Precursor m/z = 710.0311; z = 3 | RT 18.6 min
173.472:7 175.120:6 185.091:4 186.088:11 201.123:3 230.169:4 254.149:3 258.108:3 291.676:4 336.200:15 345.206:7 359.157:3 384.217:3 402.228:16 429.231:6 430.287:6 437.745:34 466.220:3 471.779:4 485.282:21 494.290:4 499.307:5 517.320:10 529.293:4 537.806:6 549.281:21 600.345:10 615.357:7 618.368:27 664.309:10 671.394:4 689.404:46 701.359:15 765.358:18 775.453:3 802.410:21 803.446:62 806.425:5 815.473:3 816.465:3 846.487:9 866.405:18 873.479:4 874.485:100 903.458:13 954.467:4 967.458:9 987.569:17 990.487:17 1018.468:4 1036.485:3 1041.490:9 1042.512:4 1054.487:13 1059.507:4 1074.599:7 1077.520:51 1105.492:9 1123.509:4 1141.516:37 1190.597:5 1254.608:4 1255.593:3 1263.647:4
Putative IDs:
* [+229.1629]-SLSTANAISSTTTDGGLM[+15.9949]R (0.99)
Modifications: a TMT 6/10/11-plex tag on the N-terminus and oxidation on M18 | Formula: C83[13C]4H151N24[15N]O34S | Theoretical neutral mass: 2127.0681 Da | Share of listed intensity explained: 75% | Bond coverage: 14 of 18 | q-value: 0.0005 | From protein: Uncharacterized protein (CHLRE_16g680250v5, A0A2K3CV38) | Measured neutral mass: 2127.071 Da
Fragment matches:
173.472 7 n/a
175.120 6 y1
185.091 4 n/a
186.088 11 internal AN
201.123 3 internal LS
230.169 4 whole tag
254.149 3 n/a
258.108 3 n/a
291.676 4 n/a
336.200 15 n/a
345.206 7 n/a
359.157 3 n/a
384.217 3 n/a
402.228 16 n/a
429.231 6 n/a
430.287 6 b2
437.745 34 n/a
466.220 3 n/a
471.779 4 n/a
485.282 21 y5-CH4SO
494.290 4 n/a
499.307 5 b3-H2O
517.320 10 b3
529.293 4 n/a
537.806 6 n/a
549.281 21 y5
600.345 10 n/a
615.357 7 n/a
618.368 27 b4
664.309 10 y6
671.394 4 b5-H2O
689.404 46 b5
701.359 15 y7-CH4SO
765.358 18 y7
775.453 3 a6
802.410 21 y8-CH4SO
803.446 62 b6
806.425 5 n/a
815.473 3 n/a
816.465 3 n/a
846.487 9 a7
866.405 18 y8
873.479 4 n/a
874.485 100 b7
903.458 13 y9-CH4SO
954.467 4 n/a
967.458 9 y9
987.569 17 b8
990.487 17 y10-CH4SO
1018.468 4 n/a
1036.485 3 n/a
1041.490 9 n/a
1042.512 4 n/a
1054.487 13 y10
1059.507 4 n/a
1074.599 7 b9
1077.520 51 y11-CH4SO
1105.492 9 n/a
1123.509 4 y11-H2O
1141.516 37 y11
1190.597 5 y12-CH4SO
1254.608 4 y12
1255.593 3 n/a
1263.647 4 n/a

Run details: The sample is from Chlamydomonas reinhardtii. Protease for the digest: trypsin. Recorded with HCD fragmentation (instrument: Orbitrap Fusion).